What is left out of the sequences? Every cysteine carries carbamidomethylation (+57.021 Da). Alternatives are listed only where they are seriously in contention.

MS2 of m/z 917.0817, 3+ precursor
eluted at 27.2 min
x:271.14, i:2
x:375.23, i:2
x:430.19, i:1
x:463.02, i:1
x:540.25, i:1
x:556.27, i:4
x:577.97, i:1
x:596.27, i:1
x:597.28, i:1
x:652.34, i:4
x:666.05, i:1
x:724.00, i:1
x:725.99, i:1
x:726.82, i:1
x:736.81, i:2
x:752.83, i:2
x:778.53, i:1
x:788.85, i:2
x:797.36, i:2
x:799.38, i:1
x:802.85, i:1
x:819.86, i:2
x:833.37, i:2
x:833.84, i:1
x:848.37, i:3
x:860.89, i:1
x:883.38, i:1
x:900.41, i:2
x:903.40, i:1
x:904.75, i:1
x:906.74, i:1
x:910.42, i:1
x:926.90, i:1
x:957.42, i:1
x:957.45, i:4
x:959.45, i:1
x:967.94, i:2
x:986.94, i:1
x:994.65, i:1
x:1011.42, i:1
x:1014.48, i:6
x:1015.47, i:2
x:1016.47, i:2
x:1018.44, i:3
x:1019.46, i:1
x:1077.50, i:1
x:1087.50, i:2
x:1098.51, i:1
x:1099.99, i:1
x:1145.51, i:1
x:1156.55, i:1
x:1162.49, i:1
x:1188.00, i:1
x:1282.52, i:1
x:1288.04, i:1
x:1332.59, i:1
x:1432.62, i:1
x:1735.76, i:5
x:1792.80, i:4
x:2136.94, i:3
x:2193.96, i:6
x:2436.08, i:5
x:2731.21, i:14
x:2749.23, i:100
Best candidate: VDVNQGTTDVDSPTAAAAGGTM(ox)NYVTR with a sodium ion in place of a proton (+21.982 Da); the site is not settled - 0.90
Source protein: TonB-dependent receptor (CCNA_00210, A0A0H3C4Q2); Protein positions: 142-168; Precursor neutral mass: 2748.223 Da
Fragment matches:
x:271.14, i:2, assignment:internal-AAAG
x:375.23, i:2, assignment:y3
x:430.19, i:1, assignment:n/a
x:463.02, i:1, assignment:n/a
x:540.25, i:1, assignment:n/a
x:556.27, i:4, assignment:b5
x:577.97, i:1, assignment:n/a
x:596.27, i:1, assignment:b6-17
x:597.28, i:1, assignment:n/a
x:652.34, i:4, assignment:y5
x:666.05, i:1, assignment:n/a
x:724.00, i:1, assignment:n/a
x:725.99, i:1, assignment:n/a
x:726.82, i:1, assignment:n/a
x:736.81, i:2, assignment:n/a
x:752.83, i:2, assignment:n/a
x:778.53, i:1, assignment:n/a
x:788.85, i:2, assignment:n/a
x:797.36, i:2, assignment:n/a
x:799.38, i:1, assignment:y6
x:802.85, i:1, assignment:n/a
x:819.86, i:2, assignment:n/a
x:833.37, i:2, assignment:n/a
x:833.84, i:1, assignment:n/a
x:848.37, i:3, assignment:n/a
x:860.89, i:1, assignment:y17^2
x:883.38, i:1, assignment:y7-17
x:900.41, i:2, assignment:y7
x:903.40, i:1, assignment:n/a
x:904.75, i:1, assignment:n/a
x:906.74, i:1, assignment:n/a
x:910.42, i:1, assignment:y18^2
x:926.90, i:1, assignment:n/a
x:957.42, i:1, assignment:n/a
x:957.45, i:4, assignment:y8
x:959.45, i:1, assignment:n/a
x:967.94, i:2, assignment:y19^2
x:986.94, i:1, assignment:n/a
x:994.65, i:1, assignment:n/a
x:1011.42, i:1, assignment:n/a
x:1014.48, i:6, assignment:y9
x:1015.47, i:2, assignment:n/a
x:1016.47, i:2, assignment:n/a
x:1018.44, i:3, assignment:y20^2
x:1019.46, i:1, assignment:n/a
x:1077.50, i:1, assignment:n/a
x:1087.50, i:2, assignment:n/a
x:1098.51, i:1, assignment:n/a
x:1099.99, i:1, assignment:n/a
x:1145.51, i:1, assignment:n/a
x:1156.55, i:1, assignment:y11
x:1162.49, i:1, assignment:n/a
x:1188.00, i:1, assignment:n/a
x:1282.52, i:1, assignment:n/a
x:1288.04, i:1, assignment:n/a
x:1332.59, i:1, assignment:b13-18
x:1432.62, i:1, assignment:n/a
x:1735.76, i:5, assignment:b18
x:1792.80, i:4, assignment:b19
x:2136.94, i:3, assignment:y21
x:2193.96, i:6, assignment:y22
x:2436.08, i:5, assignment:y24
x:2731.21, i:14, assignment:n/a
x:2749.23, i:100, assignment:p

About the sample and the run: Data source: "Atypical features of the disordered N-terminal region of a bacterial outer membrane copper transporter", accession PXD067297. Source species: Caulobacter vibrioides NA1000. Sample conditions: strain: NA1000; medium: PYE. Cleaved with trypsin. Acquired on timsTOF Pro.